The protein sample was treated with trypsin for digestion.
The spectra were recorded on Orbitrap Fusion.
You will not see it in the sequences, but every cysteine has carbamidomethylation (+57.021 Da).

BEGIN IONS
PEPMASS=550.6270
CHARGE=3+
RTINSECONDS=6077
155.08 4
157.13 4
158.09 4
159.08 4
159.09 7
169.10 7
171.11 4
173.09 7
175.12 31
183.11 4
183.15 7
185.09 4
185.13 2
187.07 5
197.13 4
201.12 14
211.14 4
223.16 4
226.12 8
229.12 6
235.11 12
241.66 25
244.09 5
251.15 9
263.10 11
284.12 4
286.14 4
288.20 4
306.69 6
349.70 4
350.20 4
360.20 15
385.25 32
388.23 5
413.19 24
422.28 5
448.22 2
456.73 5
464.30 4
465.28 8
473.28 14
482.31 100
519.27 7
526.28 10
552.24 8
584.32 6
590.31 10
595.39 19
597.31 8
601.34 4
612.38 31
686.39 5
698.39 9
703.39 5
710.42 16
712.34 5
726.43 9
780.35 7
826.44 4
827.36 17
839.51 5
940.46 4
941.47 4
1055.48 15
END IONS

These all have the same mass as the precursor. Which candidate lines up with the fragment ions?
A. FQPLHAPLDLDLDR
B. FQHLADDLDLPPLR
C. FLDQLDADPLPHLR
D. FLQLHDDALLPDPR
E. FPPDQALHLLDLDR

Option: B; peptide: FQHLADDLDLPPLR. Matching b and y ions: 1 for A, 14 for B, 2 for C, 3 for D and 2 for E.

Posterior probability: 0.99
Peak assignments: 157.13 LA-CO internal, 158.09 y(1)-NH3, 159.08 AD-CO internal, 175.12 y(1), 183.15 LP-CO internal, 185.13 LA internal, 187.07 AD internal, 201.12 DL-CO internal, 211.14 LP internal, 223.16 HL-CO internal, 229.12 DL internal, 241.66 y(4)++, 251.15 HL internal, 288.20 y(2), 385.25 y(3), 413.19 b(3), 464.30 y(4)-H2O, 465.28 y(4)-NH3, 482.31 y(4), 526.28 b(4), 595.39 y(5), 597.31 b(5), 710.42 y(6), 712.34 b(6), 827.36 b(7), 940.46 b(8), 1055.48 b(9)
Looks chimeric with: VADIGCGTAVLAMAAAR/3 at m/z 549.62, with 171.11 b(2), 286.14 b(3), 388.23 y(4), 519.27 y(5), 590.31 y(6), 703.39 y(7)